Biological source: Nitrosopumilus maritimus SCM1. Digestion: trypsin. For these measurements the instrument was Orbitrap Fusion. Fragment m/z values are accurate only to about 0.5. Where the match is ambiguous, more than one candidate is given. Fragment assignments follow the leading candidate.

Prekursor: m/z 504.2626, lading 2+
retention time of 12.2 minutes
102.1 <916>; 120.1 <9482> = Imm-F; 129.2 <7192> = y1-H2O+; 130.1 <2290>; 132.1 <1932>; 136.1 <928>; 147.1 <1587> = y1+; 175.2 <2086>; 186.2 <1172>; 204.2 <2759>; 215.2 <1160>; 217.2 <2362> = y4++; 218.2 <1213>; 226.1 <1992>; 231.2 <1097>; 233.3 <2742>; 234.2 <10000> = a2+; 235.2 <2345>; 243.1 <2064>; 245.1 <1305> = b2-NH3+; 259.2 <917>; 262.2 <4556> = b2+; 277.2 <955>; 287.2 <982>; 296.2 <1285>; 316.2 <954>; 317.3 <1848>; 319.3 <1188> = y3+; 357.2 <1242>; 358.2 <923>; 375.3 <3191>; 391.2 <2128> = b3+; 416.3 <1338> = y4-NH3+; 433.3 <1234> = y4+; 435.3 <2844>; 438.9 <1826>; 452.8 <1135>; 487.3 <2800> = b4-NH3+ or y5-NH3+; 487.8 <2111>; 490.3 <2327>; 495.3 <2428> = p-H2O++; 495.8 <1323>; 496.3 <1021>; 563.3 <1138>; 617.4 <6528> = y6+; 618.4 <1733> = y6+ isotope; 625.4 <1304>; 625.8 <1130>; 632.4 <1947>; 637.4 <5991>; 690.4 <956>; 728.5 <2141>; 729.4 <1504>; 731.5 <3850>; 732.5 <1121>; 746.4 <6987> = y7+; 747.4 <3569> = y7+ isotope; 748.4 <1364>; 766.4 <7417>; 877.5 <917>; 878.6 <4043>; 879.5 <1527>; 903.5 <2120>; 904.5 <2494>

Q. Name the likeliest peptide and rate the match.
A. NFEIANTAK (prob. 0.99)

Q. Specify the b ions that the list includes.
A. b2 and b3.

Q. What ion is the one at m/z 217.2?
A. That's y4++ at m/z 217.2, in other words the last 4 residues (NTAK), charge 2+.

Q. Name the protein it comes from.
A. Phosphoesterase DHHA1 (Nmar_1509, A9A4V1), residues 176 to 184.

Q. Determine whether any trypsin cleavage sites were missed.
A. Zero missed sites.